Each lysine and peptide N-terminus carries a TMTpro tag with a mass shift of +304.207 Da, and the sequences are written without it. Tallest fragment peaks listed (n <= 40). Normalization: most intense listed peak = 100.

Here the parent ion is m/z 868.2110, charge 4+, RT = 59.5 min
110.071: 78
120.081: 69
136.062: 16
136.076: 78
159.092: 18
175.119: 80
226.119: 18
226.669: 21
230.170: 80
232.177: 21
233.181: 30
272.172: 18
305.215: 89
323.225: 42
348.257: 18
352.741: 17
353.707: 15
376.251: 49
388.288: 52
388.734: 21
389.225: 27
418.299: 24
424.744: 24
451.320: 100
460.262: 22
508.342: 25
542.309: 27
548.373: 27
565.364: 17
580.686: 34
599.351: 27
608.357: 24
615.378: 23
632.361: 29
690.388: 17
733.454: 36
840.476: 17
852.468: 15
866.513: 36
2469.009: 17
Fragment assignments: imm(F) = 120.081, imm(Y) = 136.076, y1 = 175.119, cleaved tag = 305.215, b4 2+ = 388.734
Best match: VRTDITYPAGFM(+15.99)DVISIDKTGENFR - tentative
Precursor neutral mass: 3468.815 Da

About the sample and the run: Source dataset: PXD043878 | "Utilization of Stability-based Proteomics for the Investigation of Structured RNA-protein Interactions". Source organism: Homo sapiens. The peptides come from proteins digested with trypsin. Fragmentation by HCD; spectra measured on Orbitrap Exploris 480.